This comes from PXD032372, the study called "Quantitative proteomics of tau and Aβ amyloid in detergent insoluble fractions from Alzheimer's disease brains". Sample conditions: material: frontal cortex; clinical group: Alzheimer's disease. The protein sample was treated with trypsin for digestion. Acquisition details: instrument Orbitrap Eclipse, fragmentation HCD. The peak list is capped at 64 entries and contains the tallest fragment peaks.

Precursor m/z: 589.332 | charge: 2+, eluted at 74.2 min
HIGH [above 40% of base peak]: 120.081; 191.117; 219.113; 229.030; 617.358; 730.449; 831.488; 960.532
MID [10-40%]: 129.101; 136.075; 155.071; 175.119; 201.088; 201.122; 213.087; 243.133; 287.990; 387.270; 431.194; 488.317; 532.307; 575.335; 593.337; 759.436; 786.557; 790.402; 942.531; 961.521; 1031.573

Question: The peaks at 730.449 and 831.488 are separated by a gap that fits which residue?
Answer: Measured gap 101.039 versus residue mass 101.048: a match to threonine (T).

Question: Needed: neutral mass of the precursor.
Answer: It is 1176.649 Da, since (m/z − 1.00728) × 2 gives that value.

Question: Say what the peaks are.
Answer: 175.119 (y1), 387.270 (y3), 488.317 (y4), 617.358 (y5), 730.449 (y6), 831.488 (y7), 219.113 (b2), 942.531 (y8-NH3), 431.194 (b4-NH3), 191.117 (a2), 201.122 (internal-TV), 243.133 (internal-IE), 120.081 (Imm-F)

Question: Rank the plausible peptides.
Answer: FAQTIETVLR
ID confidence: 99%

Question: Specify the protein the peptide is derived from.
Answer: Autophagy-related protein 2 homolog A (ATG2A, Q2TAZ0), residues 156 to 165.